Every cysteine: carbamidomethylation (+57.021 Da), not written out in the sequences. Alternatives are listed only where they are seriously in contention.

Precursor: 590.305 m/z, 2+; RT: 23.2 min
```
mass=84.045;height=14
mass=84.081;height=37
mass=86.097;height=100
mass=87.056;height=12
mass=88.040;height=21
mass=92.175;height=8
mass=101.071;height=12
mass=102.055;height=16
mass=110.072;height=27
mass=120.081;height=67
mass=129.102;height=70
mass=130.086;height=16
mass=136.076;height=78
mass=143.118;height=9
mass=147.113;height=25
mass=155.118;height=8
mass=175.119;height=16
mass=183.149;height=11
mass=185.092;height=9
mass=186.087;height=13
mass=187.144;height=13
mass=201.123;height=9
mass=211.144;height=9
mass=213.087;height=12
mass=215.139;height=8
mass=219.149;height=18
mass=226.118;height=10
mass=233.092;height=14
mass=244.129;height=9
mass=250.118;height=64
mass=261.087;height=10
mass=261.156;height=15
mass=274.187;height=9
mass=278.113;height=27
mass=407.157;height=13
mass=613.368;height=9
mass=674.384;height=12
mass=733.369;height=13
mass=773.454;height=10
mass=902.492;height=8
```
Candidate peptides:
1) NYEVSLNVNK - secure
Modifications: none | Explained intensity: 63% | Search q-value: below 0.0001 | Order not shown by the fragments: N1-Y2, S5-V8
Peaks accounted for:
```
mass=84.045;height=14 imm(E-H2O)
mass=84.081;height=37 imm(K-NH3)
mass=86.097;height=100 imm(L/I)
mass=87.056;height=12 a1
mass=88.040;height=21 ?
mass=92.175;height=8 ?
mass=101.071;height=12 ?
mass=102.055;height=16 imm(E)
mass=110.072;height=27 ?
mass=120.081;height=67 ?
mass=129.102;height=70 y1-H2O
mass=130.086;height=16 y1-NH3
mass=136.076;height=78 imm(Y)
mass=143.118;height=9 ?
mass=147.113;height=25 y1
mass=155.118;height=8 ?
mass=175.119;height=16 ?
mass=183.149;height=11 ?
mass=185.092;height=9 ?
mass=186.087;height=13 ?
mass=187.144;height=13 ?
mass=201.123;height=9 internal SL
mass=211.144;height=9 ?
mass=213.087;height=12 ?
mass=215.139;height=8 ?
mass=219.149;height=18 ?
mass=226.118;height=10 ?
mass=233.092;height=14 ?
mass=244.129;height=9 y2-NH3
mass=250.118;height=64 a2
mass=261.087;height=10 b2-NH3
mass=261.156;height=15 y2
mass=274.187;height=9 ?
mass=278.113;height=27 b2
mass=407.157;height=13 b3
mass=613.368;height=9 ?
mass=674.384;height=12 y6
mass=733.369;height=13 ?
mass=773.454;height=10 y7
mass=902.492;height=8 y8
```

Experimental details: Sampled organism(s): Aliivibrio salmonicida LFI1238. Recorded for this sample: strain: LFI1238; medium: minimal medium with 1% beta-chitin as sole carbon source; time: mid-exponential phase. Enzyme: trypsin. Fragmentation was carried out by HCD, with Q Exactive as the instrument.